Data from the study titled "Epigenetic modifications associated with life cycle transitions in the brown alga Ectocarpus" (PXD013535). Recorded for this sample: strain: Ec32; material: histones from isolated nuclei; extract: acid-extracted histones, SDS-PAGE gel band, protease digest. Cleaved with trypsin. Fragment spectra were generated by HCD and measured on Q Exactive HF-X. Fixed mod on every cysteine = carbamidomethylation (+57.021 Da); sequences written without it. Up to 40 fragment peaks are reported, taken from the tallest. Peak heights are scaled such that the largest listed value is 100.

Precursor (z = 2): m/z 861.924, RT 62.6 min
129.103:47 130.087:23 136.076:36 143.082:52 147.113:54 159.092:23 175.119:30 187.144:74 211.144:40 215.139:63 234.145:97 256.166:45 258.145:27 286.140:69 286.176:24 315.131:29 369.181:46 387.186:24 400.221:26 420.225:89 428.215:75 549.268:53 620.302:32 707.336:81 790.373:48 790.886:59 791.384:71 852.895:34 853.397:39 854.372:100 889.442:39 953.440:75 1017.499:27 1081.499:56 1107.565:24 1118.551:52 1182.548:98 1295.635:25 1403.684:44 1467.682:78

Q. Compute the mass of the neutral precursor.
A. Applying (m/z − 1.00728) × 2 yields 1721.833 Da.

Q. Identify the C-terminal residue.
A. K (lysine).

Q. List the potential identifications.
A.
  AAIN[+0.9840]GLTQVM[+15.9949]SAEWSK | 0.98

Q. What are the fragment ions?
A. 129.103 y1-18, 130.087 y1-17, 143.082 b2, 147.113 y1, 159.092 imm. W, 187.144 int. LT-28, 215.139 int. LT, 234.145 y2, 256.166 b3, 286.140 int. IN[+0.9840]G, 387.186 int. N[+0.9840]GLT, 400.221 a5, 420.225 y3, 428.215 b5, 549.268 y4, 620.302 y5, 707.336 y6, 790.373 y7-64, 790.886 y14^2, 791.384 y14^2 iso1, 854.372 y7, 889.442 y8-64, 953.440 y8, 1017.499 y9-64, 1081.499 y9, 1118.551 y10-64, 1182.548 y10, 1295.635 y11, 1403.684 y13-64, 1467.682 y13

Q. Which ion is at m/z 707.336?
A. m/z: 707.336 | Ion: y6 | Description: the last 6 residues (SAEWSK), charge 1+

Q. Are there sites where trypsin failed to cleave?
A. Count: 0.

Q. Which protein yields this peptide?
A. Short-chain dehydrogenase (Esi_0089_0063, D7G8H3), residues 181 to 196.

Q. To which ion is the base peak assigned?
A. The identity of the m/z 854.372 peak is y7: the last 7 residues (MSAEWSK), charge 1+.